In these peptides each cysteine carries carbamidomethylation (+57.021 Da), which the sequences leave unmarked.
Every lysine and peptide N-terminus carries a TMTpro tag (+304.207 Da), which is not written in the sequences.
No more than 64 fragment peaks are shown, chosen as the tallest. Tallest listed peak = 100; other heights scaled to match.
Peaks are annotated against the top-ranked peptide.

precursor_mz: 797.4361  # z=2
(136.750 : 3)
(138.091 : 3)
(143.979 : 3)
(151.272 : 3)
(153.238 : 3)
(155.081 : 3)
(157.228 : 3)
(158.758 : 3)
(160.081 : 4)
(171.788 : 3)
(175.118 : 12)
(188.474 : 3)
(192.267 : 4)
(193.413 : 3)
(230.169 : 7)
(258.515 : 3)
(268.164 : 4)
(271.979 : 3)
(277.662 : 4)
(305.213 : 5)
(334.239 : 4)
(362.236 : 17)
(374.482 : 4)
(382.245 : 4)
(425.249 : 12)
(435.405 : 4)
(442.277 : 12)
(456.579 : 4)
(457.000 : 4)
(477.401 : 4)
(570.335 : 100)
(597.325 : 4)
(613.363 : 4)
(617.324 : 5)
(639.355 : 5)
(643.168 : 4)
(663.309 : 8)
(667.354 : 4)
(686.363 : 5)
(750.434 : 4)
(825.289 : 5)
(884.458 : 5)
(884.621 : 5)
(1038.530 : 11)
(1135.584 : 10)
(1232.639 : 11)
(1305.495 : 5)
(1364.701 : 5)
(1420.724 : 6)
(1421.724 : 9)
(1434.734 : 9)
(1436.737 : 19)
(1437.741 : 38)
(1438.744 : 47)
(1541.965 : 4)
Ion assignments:
175.118  y1 +R
442.277  y4 +PGL
570.335  y6 +GA
884.458  y10
1038.530  y12 +GP
1135.584  y13 +P
1232.639  y14 +P
362.236  b1 +G
613.363  b4 +PPG
425.249  y4-NH3
334.239  a1
155.081  int PG
268.164  int PGL
305.213  cleaved tag
First choice: GPPGPAGAN(+0.98)GAPGLR 98%
Calculated mass: 1592.8595 Da; Precursor error: -1.2 ppm; Explained intensity: 44%; Cleavages seen: 8 of 14; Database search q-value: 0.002; Source protein: Collagen alpha-1(III) chain (COL3A1, P02461); Measured neutral mass: 1592.858 Da; Order not fixed by the main ion series: A6-N9, G10-A11, P12-L14

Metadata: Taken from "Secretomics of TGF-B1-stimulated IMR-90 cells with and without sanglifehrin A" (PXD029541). Species of origin: Homo sapiens. Recorded for this sample: strain: IMR-90; material: lung fibroblast culture supernatant (secretome); method: TMT multiplexed, Orbitrap Fusion Lumos; extract: tryptic peptides. Cleaved with trypsin.